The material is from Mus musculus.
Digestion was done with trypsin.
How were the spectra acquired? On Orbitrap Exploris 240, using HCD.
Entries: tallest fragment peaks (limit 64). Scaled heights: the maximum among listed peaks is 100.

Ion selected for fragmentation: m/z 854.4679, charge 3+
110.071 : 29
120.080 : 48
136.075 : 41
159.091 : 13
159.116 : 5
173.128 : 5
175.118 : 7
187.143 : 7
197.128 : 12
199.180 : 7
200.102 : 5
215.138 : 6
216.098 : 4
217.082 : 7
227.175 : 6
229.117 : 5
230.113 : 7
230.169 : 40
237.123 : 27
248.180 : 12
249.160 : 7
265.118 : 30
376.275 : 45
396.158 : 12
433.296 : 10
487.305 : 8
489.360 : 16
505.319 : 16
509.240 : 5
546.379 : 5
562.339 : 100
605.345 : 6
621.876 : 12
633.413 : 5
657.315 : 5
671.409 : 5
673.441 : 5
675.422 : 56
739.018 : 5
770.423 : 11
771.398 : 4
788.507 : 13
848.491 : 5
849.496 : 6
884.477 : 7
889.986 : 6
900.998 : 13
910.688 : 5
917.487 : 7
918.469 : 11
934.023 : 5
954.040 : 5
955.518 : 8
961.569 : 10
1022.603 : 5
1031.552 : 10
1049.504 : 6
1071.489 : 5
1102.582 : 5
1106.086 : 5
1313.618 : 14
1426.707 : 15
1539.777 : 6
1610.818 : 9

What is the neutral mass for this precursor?
Computed: 2560.382 Da. Method: (m/z − 1.00728) × 3.

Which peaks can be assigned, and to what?
120.080  imm F
136.075  imm Y
199.180  int LL-CO
227.175  int LL
230.169  tag ion
237.123  a2
265.118  b2
376.275  y1
396.158  b3
487.305  y2-H2O
505.319  y2
509.240  b4
562.339  y3
657.315  b11²⁺
675.422  y4
788.507  y5
1022.603  y7
1071.489  b9
1313.618  b11
1426.707  b12
1539.777  b13
1610.818  b14

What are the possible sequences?
TYMLFGSDRLELLAYLLGEK[TMT6plex] 0.99

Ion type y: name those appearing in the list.
y1, y2, y3, y4, y5 and y7.

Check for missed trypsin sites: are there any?
After R9; 1 in total.

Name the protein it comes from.
Glutathione S-transferase kappa 1 (Gstk1, Q9DCM2), residues 194 to 213.

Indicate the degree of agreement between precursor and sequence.
Since the calculated m/z is 854.4677, the error works out to +0.2 ppm.